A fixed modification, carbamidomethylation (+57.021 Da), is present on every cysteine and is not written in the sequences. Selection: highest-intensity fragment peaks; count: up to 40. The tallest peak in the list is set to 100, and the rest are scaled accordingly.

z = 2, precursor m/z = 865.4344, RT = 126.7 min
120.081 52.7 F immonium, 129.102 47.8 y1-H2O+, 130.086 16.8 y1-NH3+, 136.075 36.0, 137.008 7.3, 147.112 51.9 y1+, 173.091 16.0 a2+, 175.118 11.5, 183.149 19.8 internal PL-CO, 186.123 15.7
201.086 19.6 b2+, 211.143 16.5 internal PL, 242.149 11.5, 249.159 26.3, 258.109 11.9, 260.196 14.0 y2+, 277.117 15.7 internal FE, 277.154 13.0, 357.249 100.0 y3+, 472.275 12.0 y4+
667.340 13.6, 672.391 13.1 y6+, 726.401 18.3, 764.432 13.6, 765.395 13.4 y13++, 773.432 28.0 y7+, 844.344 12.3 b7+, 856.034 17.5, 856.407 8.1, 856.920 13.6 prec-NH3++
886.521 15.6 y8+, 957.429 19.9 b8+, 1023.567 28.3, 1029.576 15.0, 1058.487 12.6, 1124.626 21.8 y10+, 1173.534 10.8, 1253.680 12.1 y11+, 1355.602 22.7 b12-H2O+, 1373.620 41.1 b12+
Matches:
1. EAFEETHLTSLDPLK - 0.99
Modified residues: none; Calculated monoisotopic mass: 1728.8570 Da; Precursor error: -1.6 ppm; Matched intensity: 69%; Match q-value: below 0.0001; Order not fixed by the main ion series: E1-A2, F3-E4, T6-H7, S10-L11

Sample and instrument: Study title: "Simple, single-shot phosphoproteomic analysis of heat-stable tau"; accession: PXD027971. The study's record names Macaca mulatta and Rattus norvegicus. Conditions of this sample: material: dorsolateral prefrontal cortex; time: 19.5 years of age; age group: aged, low tau phosphorylation; extract: heat-stable fraction, total lysate (unenriched). The protease used was trypsin. Instrument for these spectra: Q Exactive.